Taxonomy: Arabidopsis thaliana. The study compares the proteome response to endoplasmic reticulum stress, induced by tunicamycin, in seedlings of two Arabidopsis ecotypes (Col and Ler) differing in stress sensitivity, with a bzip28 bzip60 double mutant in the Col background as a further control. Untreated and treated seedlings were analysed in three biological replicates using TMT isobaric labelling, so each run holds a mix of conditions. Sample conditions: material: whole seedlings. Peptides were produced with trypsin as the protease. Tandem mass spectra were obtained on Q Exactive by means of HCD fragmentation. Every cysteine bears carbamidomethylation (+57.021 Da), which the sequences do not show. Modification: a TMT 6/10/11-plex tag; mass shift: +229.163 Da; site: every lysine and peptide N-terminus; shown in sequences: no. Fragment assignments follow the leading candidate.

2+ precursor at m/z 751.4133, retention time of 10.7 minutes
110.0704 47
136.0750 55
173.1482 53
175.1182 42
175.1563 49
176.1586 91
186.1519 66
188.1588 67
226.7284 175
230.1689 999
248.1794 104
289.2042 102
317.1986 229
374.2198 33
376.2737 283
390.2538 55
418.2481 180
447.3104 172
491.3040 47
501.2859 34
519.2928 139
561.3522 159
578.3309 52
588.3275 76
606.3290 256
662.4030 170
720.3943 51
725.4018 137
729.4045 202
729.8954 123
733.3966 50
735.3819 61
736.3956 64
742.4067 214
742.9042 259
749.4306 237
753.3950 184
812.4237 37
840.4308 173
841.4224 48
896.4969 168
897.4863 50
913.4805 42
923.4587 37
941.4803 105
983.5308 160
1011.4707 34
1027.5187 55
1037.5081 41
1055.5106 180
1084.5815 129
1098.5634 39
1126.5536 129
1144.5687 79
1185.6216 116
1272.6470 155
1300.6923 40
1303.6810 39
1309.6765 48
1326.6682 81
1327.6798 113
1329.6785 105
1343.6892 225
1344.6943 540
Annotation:
y_1	376.2737
y_2	447.3104
y_3	561.3522
y_4	662.4030
y_5	749.4306
y_6	896.4969
y_7	983.5308
y_8	1084.5815
y_9	1185.6216
b_1	317.1986
b_2	418.2481
b_3	519.2928
b_4	606.3290
b_5	753.3950
b_6	840.4308
b_7	941.4803
b_8	1055.5106
b_9	1126.5536
b_3-H2O	501.2859
b_5-H2O	735.3819
b_7-H2O	923.4587
b_8-H2O	1037.5081
a_1	289.2042
a_2	390.2538
a_3	491.3040
a_4	578.3309
a_5	725.4018
a_6	812.4237
a_7	913.4805
a_8	1027.5187
a_9	1098.5634
precursor-H2O++	742.4067
precursor-NH3++	742.9042
intact tag	230.1689
b_6 M+1	841.4224
y_6 M+1	897.4863
ID: STTSFSTNAK
Confidence in the match: almost certain
Mods: only the fixed ones
Precursor mass error: -4.6 ppm
Backbone bonds with an ion: 9 of 9
Specificity: one end was not made by the enzyme
Residues whose order the peaks leave open: none